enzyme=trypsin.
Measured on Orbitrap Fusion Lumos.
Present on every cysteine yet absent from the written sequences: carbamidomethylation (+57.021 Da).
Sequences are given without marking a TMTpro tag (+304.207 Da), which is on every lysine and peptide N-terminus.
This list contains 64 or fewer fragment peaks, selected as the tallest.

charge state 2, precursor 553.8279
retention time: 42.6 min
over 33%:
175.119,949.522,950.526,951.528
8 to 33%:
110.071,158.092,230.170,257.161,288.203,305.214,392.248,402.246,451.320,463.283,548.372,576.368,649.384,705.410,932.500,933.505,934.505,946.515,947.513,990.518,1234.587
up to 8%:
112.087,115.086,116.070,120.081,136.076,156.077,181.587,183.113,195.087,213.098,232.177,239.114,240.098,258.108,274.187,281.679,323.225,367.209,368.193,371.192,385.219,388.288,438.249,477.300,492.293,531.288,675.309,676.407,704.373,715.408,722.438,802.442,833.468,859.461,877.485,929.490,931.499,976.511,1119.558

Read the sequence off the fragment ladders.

The precursor at m/z 553.8279 with charge 2+ has a neutral mass of 1105.641 Da.

y ions, from the C-terminus, starting at water plus a proton (19.018):
y1 175.119: +156.101 = R
y2 274.187: +99.068 = V
y3 402.246: +128.059 = Q
y4 531.288: +129.042 = E
y6 715.408: +184.120 = possibly A + L/I (order not shown)
Last y ion to MH+: 391.24 = S with the terminal +304.21

From a start of one proton (1.007), the b ions read from the N-terminal end:
b1 392.248: +391.241 = S with the terminal +304.21
b2 463.283: +71.035 = A
b3 576.368: +113.085 = L/I
b4 705.410: +129.042 = E
b5 833.468: +128.058 = Q
Going from the last b ion to the whole peptide (MH+ minus water): 255.17 = possibly R + V (order not shown)

The matching peptide is SAIEQVR; 1105.642 Da is its calculated mass. Telling L from I takes more than these masses.

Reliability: near certain
Assigned peaks: 112.087 [imm R-NH3]; 158.092 [y1-NH3]; 175.119 [y1]; 257.161 [y2-NH3]; 274.187 [y2]; 305.214 [whole tag]; 371.192 [int. IEQ]; 385.219 [y3-NH3]; 392.248 [b1]; 402.246 [y3]; 463.283 [b2]; 531.288 [y4]; 548.372 [a3]; 576.368 [b3]; 705.410 [b4]; 715.408 [y6]; 833.468 [b5]